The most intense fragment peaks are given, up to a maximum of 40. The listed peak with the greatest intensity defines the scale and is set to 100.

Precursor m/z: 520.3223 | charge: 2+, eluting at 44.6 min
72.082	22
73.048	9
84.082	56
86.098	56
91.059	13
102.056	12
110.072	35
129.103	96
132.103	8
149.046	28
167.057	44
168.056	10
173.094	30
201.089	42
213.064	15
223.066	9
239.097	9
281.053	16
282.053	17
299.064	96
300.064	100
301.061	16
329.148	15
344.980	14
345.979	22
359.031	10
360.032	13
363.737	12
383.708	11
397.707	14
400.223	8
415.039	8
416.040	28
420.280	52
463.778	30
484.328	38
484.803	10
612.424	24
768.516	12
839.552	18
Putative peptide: AEAGVKPVRL
Conf.: high, 99%
Mods: none
Formula: C46H82N14O13
Precursor error: +11.0 ppm
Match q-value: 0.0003
Order not shown by the fragments: P7-R9
Peak labels:
72.082	22 (imm(V))
73.048	9 (n/a)
84.082	56 (imm(K-NH3))
86.098	56 (imm(L/I))
91.059	13 (n/a)
102.056	12 (imm(E))
110.072	35 (n/a)
129.103	96 (n/a)
132.103	8 (y1)
149.046	28 (n/a)
167.057	44 (n/a)
168.056	10 (n/a)
173.094	30 (a2)
201.089	42 (b2)
213.064	15 (n/a)
223.066	9 (n/a)
239.097	9 (n/a)
281.053	16 (n/a)
282.053	17 (n/a)
299.064	96 (n/a)
300.064	100 (n/a)
301.061	16 (n/a)
329.148	15 (b4)
344.980	14 (n/a)
345.979	22 (n/a)
359.031	10 (n/a)
360.032	13 (n/a)
363.737	12 (n/a)
383.708	11 (n/a)
397.707	14 (n/a)
400.223	8 (n/a)
415.039	8 (n/a)
416.040	28 (n/a)
420.280	52 (y8++)
463.778	30 (n/a)
484.328	38 (y4)
484.803	10 (y9++)
612.424	24 (y5)
768.516	12 (y7)
839.552	18 (y8)

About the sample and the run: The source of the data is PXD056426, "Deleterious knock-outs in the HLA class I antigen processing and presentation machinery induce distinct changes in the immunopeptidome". Source organism: Homo sapiens. Recorded for this sample: strain: HAP1; material: cultured cells; extract: HLA class I immunopeptides (W6/32 immunoprecipitation). Data were acquired on peptides that had not been treated with a protease. Instrument: Q Exactive HF (fragmentation by HCD).